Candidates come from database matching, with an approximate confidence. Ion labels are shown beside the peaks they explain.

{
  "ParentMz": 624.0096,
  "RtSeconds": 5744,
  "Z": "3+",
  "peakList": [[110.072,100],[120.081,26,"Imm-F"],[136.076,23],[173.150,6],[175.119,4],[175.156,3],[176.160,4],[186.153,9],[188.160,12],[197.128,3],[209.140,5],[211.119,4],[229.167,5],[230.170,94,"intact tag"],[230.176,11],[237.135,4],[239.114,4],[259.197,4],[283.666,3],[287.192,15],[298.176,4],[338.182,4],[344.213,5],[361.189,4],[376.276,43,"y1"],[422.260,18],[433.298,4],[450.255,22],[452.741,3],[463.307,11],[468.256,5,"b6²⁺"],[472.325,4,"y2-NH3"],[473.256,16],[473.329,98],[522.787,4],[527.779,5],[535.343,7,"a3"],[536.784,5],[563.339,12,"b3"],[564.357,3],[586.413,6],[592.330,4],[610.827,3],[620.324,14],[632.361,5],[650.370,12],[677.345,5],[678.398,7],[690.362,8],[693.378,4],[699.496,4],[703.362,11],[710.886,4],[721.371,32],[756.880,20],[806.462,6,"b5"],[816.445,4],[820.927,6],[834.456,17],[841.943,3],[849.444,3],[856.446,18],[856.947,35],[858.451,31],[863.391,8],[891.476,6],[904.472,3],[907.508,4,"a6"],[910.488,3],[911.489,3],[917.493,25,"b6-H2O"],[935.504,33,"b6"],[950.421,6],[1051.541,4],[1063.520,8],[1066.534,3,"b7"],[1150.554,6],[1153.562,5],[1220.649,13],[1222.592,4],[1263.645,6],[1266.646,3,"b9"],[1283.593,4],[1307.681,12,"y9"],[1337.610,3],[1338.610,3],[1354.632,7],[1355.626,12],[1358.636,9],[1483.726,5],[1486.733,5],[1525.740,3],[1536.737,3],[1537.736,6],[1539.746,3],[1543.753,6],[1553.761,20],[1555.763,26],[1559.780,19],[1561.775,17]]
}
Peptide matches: {"(+229.16)-FVSRSEMEADIK(+229.16)": "moderate"}
Precursor neutral mass: 1869.007 Da

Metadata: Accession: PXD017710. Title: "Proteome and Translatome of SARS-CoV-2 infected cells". The origin of the sample is Homo sapiens. Digestion was done with trypsin. Fragmentation was carried out by HCD, with Q Exactive HF as the instrument.